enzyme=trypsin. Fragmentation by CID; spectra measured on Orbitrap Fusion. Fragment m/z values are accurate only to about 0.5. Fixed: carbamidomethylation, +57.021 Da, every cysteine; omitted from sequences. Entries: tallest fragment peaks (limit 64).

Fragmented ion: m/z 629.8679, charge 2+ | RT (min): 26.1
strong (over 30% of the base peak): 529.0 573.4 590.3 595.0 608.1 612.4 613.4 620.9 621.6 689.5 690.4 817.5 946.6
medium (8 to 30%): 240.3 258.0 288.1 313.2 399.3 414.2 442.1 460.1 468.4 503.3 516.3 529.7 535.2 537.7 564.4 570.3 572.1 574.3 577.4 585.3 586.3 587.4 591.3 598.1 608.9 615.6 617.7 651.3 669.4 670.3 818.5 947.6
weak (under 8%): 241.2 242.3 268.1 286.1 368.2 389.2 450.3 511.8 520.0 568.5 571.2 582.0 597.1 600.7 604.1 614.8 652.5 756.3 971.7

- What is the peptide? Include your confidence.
  LAQEKVSNTLR (secure)

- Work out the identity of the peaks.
  288.1 → y2
313.2 → b3
389.2 → y3
414.2 → a4
442.1 → b4
503.3 → y4
570.3 → b5
573.4 → y10²⁺
590.3 → y5
591.3 → y5 iso1
620.9 → precursor-H2O²⁺
651.3 → b6-H2O
669.4 → b6
670.3 → b6 iso1
689.5 → y6
690.4 → y6 iso1
756.3 → b7
817.5 → y7
818.5 → y7 iso1
946.6 → y8
947.6 → y8 iso1

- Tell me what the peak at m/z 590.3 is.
  The ion y5 accounts for m/z 590.3: the last 5 residues (SNTLR), charge 1+.

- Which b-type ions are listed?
  b3, b4, b5, b6 and b7.

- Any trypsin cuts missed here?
  Uncut after K5; total 1.